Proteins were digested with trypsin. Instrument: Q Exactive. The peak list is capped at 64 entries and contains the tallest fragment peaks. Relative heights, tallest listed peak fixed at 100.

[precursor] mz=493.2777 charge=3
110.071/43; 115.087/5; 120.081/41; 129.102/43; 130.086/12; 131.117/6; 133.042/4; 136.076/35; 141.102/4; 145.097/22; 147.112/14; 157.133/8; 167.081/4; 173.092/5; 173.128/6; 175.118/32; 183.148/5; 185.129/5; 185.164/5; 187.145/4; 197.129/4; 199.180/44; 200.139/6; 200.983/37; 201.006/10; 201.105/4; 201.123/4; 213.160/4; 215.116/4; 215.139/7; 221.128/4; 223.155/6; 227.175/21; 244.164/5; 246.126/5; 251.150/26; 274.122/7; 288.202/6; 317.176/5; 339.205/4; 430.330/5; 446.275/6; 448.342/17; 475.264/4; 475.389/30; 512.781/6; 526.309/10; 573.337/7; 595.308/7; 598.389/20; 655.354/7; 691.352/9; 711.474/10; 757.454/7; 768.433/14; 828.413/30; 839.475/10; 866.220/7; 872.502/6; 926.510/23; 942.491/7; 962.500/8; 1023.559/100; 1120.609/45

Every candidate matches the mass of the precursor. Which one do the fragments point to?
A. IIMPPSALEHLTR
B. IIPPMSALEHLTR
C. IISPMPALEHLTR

Answer: A (IIMPPSALEHLTR). Count the b and y ions that match: 9 for A, 7 for B and 6 for C.

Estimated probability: 99%
Peaks accounted for:
110.071  imm(H)
175.118  y1
199.180  a2
227.175  b2
526.309  y4
595.308  internal PPSALE
655.354  y5
768.433  y6
839.475  y7
926.510  y8
1023.559  y9
1120.609  y10